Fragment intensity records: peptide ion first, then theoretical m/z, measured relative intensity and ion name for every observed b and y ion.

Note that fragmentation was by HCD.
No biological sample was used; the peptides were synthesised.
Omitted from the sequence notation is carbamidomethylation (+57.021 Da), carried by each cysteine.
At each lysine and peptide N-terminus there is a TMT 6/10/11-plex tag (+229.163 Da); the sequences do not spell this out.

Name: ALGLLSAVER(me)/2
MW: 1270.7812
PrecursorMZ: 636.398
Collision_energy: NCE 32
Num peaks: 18
189.135 100 y(1)
301.207 60 b(1)
318.177 3 y(2)
414.291 32 b(2)
417.246 2 y(3)
471.313 12 b(3)
488.283 4 y(4)
575.315 9 y(5)
584.397 17 b(4)
688.399 7 y(6)
697.481 10 b(5)
784.513 7 b(6)
801.483 3 y(7)
855.550 10 b(7)
858.504 14 y(8)
954.619 9 b(8)
971.588 13 y(9)
1083.661 14 b(9)

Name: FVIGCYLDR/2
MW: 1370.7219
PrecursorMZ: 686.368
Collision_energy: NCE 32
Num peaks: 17
175.119 100 y(1)
290.146 4 y(2)
377.239 44 b(1)
392.176 2 y(6)++
403.230 3 y(3)
476.307 47 b(2)
566.293 5 y(4)
589.391 35 b(3)
646.413 16 b(4)
726.324 5 y(5)
783.345 33 y(6)
806.443 33 b(5)
896.429 34 y(7)
969.507 26 b(6)
995.498 41 y(8)
1082.591 12 b(7)
1197.618 53 b(8)

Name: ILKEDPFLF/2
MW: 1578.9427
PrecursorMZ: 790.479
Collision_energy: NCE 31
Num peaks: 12
343.254 3 b(1)
456.338 1 b(2)
471.823 2 b(4)++
523.292 3 y(4)
529.337 100 b(5)++
577.863 2 b(6)++
651.397 18 b(7)++
707.939 17 b(8)++
942.639 1 b(4)
1057.666 8 b(5)
1124.619 1 y(7)
1237.703 2 y(8)

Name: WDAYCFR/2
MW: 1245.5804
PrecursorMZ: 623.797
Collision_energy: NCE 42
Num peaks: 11
175.119 88 y(1)
322.187 17 y(2)
416.250 20 b(1)
482.218 8 y(3)
531.276 100 b(2)
602.314 83 b(3)
645.281 11 y(4)
716.318 81 y(5)
765.377 35 b(4)
831.345 12 y(6)
925.408 8 b(5)

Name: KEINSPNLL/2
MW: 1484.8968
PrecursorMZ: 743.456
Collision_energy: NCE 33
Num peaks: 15
245.186 3 y(2)
359.229 3 y(3)
456.282 12 y(4)
472.302 12 b(4)++
515.818 33 b(5)++
543.314 3 y(5)
564.345 5 b(6)++
587.428 4 b(1)
621.366 100 b(7)++
677.908 61 b(8)++
716.471 5 b(2)
829.555 3 b(3)
943.598 11 b(4)
1030.630 14 b(5)
1241.725 3 b(7)

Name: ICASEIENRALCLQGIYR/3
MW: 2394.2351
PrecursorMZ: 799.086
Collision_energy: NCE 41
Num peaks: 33
175.119 100 y(1)
338.182 19 y(2)
343.254 48 b(1)
451.266 5 y(3)
503.285 33 b(2)
508.288 29 y(4)
574.322 29 b(3)
625.345 2 y(10)++
636.346 20 y(5)
651.837 14 b(9)++
661.354 33 b(4)
682.367 40 y(11)++
687.356 10 b(10)++
743.898 16 b(11)++
746.888 4 y(12)++
749.430 23 y(6)
790.397 84 b(5)
803.430 14 y(13)++
823.913 21 b(12)++
867.951 3 y(14)++
880.455 6 b(13)++
903.481 23 b(6)
909.461 30 y(7)
911.467 8 y(15)++
944.485 10 b(14)++
946.986 5 y(16)++
972.995 11 b(15)++
1022.545 25 y(8)
1027.001 15 y(17)++
1032.523 18 b(7)
1093.582 35 y(9)
1111.069 5 b(17)++
1146.566 6 b(8)

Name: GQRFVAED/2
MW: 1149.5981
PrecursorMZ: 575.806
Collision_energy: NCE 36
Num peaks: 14
134.045 7 y(1)
263.087 8 y(2)
287.192 8 b(1)
334.124 7 y(3)
359.714 14 b(4)++
409.248 23 b(5)++
415.250 9 b(2)
433.193 2 y(4)
444.766 27 b(6)++
509.288 100 b(7)++
571.351 5 b(3)
817.488 3 b(5)
864.421 3 y(7)
888.525 3 b(6)

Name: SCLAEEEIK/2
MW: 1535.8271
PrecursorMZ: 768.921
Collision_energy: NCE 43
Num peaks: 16
317.202 81 b(1)
376.276 100 y(1)
477.233 99 b(2)
489.360 39 y(2)
590.317 51 b(3)
618.402 16 y(3)
661.354 44 b(4)
747.445 12 y(4)
790.397 39 b(5)
876.488 7 y(5)
919.439 29 b(6)
947.525 9 y(6)
1048.482 18 b(7)
1060.609 2 y(7)
1161.566 2 b(8)
1220.639 1 y(8)

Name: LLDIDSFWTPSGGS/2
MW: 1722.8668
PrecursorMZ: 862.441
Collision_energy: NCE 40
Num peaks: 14
106.050 3 y(1)
163.071 10 y(2)
220.093 3 y(3)
307.125 19 y(4)
343.254 42 b(1)
404.178 68 y(5)
456.338 25 b(2)
505.225 10 y(6)
571.365 100 b(3)
684.449 20 b(4)
799.476 70 b(5)
886.508 47 b(6)
1033.577 22 b(7)
1219.656 3 b(8)

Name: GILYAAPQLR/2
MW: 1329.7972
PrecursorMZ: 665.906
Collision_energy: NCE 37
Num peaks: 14
175.119 60 y(1)
287.192 35 b(1)
288.203 10 y(2)
400.276 45 b(2)
513.314 9 y(4)
584.352 12 y(5)
655.389 28 y(6)
676.423 49 b(4)
747.460 68 b(5)
818.497 100 b(6)
931.536 42 y(8)
1043.609 17 b(8)
1044.620 19 y(9)
1156.693 11 b(9)

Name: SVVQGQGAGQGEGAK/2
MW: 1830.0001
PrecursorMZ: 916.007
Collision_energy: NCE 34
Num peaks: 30
317.202 50 b(1)
376.276 56 y(1)
416.271 98 b(2)
447.313 14 y(2)
504.334 79 y(3)
515.339 100 b(3)
633.377 13 y(4)
643.398 86 b(4)
658.841 4 y(12)++
690.398 56 y(5)
700.419 32 b(5)
708.376 3 y(13)++
818.457 13 y(6)
828.478 48 b(6)
875.478 51 y(7)
885.499 24 b(7)
946.516 18 y(8)
956.536 30 b(8)
1003.537 56 y(9)
1013.558 13 b(9)
1131.596 11 y(10)
1141.616 18 b(10)
1188.617 55 y(11)
1198.638 3 b(11)
1316.676 23 y(12)
1327.680 15 b(12)
1384.702 5 b(13)
1415.744 18 y(13)
1455.739 8 b(14)
1514.812 4 y(14)

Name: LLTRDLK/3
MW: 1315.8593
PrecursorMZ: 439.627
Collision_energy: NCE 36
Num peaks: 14
245.184 2 y(2)++
343.254 33 b(1)
357.247 9 b(4)++
376.276 100 y(1)
380.748 3 y(4)++
414.761 27 b(5)++
431.271 5 y(5)++
456.338 34 b(2)
471.303 4 b(6)++
487.813 13 y(6)++
489.360 57 y(2)
557.386 14 b(3)
604.387 30 y(3)
941.598 1 b(6)

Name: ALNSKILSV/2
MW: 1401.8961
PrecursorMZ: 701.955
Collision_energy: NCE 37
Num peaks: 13
205.118 5 y(2)
301.207 48 b(1)
414.291 25 b(2)
486.816 70 b(5)++
528.334 17 b(3)
543.358 100 b(6)++
599.900 90 b(7)++
615.366 10 b(4)
643.416 48 b(8)++
788.544 6 y(5)
875.576 10 y(6)
989.619 13 y(7)
1102.703 11 y(8)

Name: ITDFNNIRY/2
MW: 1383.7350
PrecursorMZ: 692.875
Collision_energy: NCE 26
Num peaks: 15
182.081 2 y(1)
338.182 4 y(2)
343.254 25 b(1)
444.302 9 b(2)
451.266 3 y(3)
559.329 100 b(3)
565.309 3 y(4)
602.338 40 b(8)++
706.397 9 b(4)
820.440 16 b(5)
826.421 97 y(6)
934.483 28 b(6)
941.448 8 y(7)
1042.495 43 y(8)
1047.567 12 b(7)